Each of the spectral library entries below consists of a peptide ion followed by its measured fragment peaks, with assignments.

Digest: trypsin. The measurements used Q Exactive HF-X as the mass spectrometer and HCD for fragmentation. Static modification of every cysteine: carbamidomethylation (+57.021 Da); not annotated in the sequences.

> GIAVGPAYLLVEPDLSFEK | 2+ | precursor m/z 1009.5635
<peaks>
120.083 28.6 "Imm-F"
129.104 18.4 "y1-H2O"
133.088 13.0
136.078 15.4 "Imm-Y"
143.120 24.1 "a2"
169.135 15.3
171.115 26.7 "b2"
175.121 42.3
185.168 21.0
186.127 13.1
201.127 31.6
213.163 19.4
214.121 30.0
227.105 42.9
228.137 28.7 "AVG internal"
229.122 27.6
242.153 85.0 "b3"
249.164 14.5
284.129 31.8
299.176 22.0
300.932 66.2
313.190 16.6
313.229 13.1
316.155 16.8 "DLS internal"
326.177 29.7 "VEP internal"
375.207 20.9
405.217 20.4 "y3-H2O"
415.224 18.1
446.247 26.5
510.260 15.7 "y4"
593.831 39.3
619.351 38.4
623.347 15.2 "y5"
720.825 15.4
721.318 38.0
748.395 59.6
835.430 69.6 "y7"
843.470 14.2
861.480 88.0
960.552 30.6
964.473 54.4 "y8"
986.498 46.6
1000.498 21.4
1012.551 14.6
1013.061 22.7
1063.546 53.4 "y9"
1087.552 29.6
1122.490 17.6
1176.629 48.5 "y10"
1186.654 83.2
1238.585 17.1
1239.576 17.7
1243.666 100.0
1257.651 17.0
1289.709 34.4 "y11"
1354.690 13.2
1372.724 57.3
1440.637 13.1
1441.612 20.9
1452.759 18.4 "y12"
1471.775 15.2
1554.735 16.1
1620.843 18.7 "y14"
1677.892 17.2 "y15"
</peaks>
Estimated probability: 0.99

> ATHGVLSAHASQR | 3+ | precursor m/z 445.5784
<peaks>
100.077 3.9
110.065 4.3
110.073 100.0 "Imm-H"
112.089 4.0 "Imm-R-NH3"
127.089 4.4
129.104 17.6
130.088 5.4
136.064 4.7
145.099 7.6 "a2"
147.115 13.2
155.083 5.3 "b2-H2O"
169.136 24.2
171.115 20.8
173.095 5.9 "b2"
175.122 6.5 "y1"
195.091 6.1
197.131 17.9
199.111 27.9
212.105 4.5
217.558 7.5
225.102 7.2
235.123 14.4
274.136 5.2
280.170 4.1
296.668 12.0
298.179 22.3
299.661 29.4 "y5²⁺"
300.935 12.2
341.024 8.1
346.202 3.9
351.693 6.4
358.214 47.0
359.034 15.8
378.697 7.3 "y7²⁺"
386.220 5.2
388.213 53.5 "y11³⁺"
390.213 13.5 "y3"
394.731 26.5
419.119 6.3
419.221 5.2
419.555 6.1
421.895 8.9 "y12³⁺"
435.239 8.8 "y8²⁺"
436.232 23.0
439.902 4.5 "prec-NH3³⁺"
461.253 32.4 "y4"
495.273 5.3
513.286 24.0 "y10²⁺"
532.297 4.1
574.316 4.6
575.304 5.7
581.812 14.3 "y11²⁺"
592.329 74.0
598.313 14.8 "y5"
665.373 8.6
669.352 4.3 "y6"
691.405 16.6
692.399 6.7
719.394 3.7 "b8-H2O"
743.370 4.2
752.411 15.3
756.385 11.6 "y7"
788.450 8.1
869.459 6.6
</peaks>
Estimated probability: 0.99

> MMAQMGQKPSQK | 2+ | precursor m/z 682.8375
<peaks>
101.073 9.7 "Imm-Q"
104.055 24.0 "Imm-M"
129.104 33.8 "y1-H2O"
135.666 8.4
136.064 9.3
147.115 23.8 "y1"
151.259 9.4
156.674 8.4
187.093 44.9
190.075 11.2
200.106 24.0 "AQ internal"
210.029 10.3
215.087 9.2
217.929 8.7
218.520 21.0
235.097 76.0 "a2"
236.150 9.9
243.328 9.6
263.092 90.2 "b2"
300.918 19.3
300.957 17.1
317.135 11.4
331.151 16.6
334.130 42.2 "b3"
351.158 19.1
363.370 9.3
418.534 22.2
441.244 10.0
459.262 100.0 "y4"
462.190 24.8 "b4"
507.761 20.8 "y9-NH3²⁺"
515.381 13.7
516.773 12.5
551.799 67.2 "y10²⁺"
587.358 29.1 "y5"
617.315 38.3 "y11²⁺"
624.829 13.8
644.326 12.8
657.388 11.6
664.300 11.0
674.821 10.7
772.443 85.8 "y7"
790.466 25.3
903.483 81.6 "y8"
1014.521 17.4 "y9-NH3"
1031.530 19.1
1102.573 56.0 "y10"
</peaks>
Estimated probability: 0.99

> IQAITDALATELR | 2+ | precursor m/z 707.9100
<peaks>
102.057 7.4 "Imm-E"
110.073 8.0
120.083 18.9
129.104 10.9
131.120 29.3
136.078 9.3
147.115 7.5
157.136 48.9 "AI-CO internal"
169.136 51.3
173.131 10.4
175.122 16.9 "y1"
180.104 44.0
185.131 37.1 "AI internal"
197.131 31.3 "IT-H2O internal"
199.183 5.3
200.106 9.7 "QA internal"
200.142 5.6
201.090 6.4
201.126 8.7
214.158 6.9 "a2"
215.142 7.8 "IT internal"
217.140 10.9
225.126 21.6 "b2-NH3"
242.153 100.0 "b2"
243.161 5.5
261.131 6.7
288.207 10.7 "y2"
296.164 6.0 "b3-NH3"
300.951 5.9
310.218 7.0
313.191 96.8 "b3"
314.177 9.4
390.203 6.0
398.280 8.1
503.295 7.6
518.299 10.2 "y4"
586.845 5.4
589.340 19.4 "y5"
642.360 13.0 "y12-H2O²⁺"
702.426 17.5 "y6"
766.394 8.3
769.447 6.5
770.447 6.7
773.464 23.0 "y7"
775.382 5.4
808.410 5.2
832.408 6.1
840.402 7.0
862.419 10.5
881.420 8.8
882.404 8.4
888.491 26.6 "y8"
930.468 6.3
989.540 80.4 "y9"
999.477 14.2
1028.489 6.3
1029.493 12.3
1099.530 7.6
1100.534 12.4
1102.626 33.1 "y10"
1173.664 92.3 "y11"
1188.694 6.4
1199.592 5.8
1229.582 8.4
</peaks>
Estimated probability: 0.99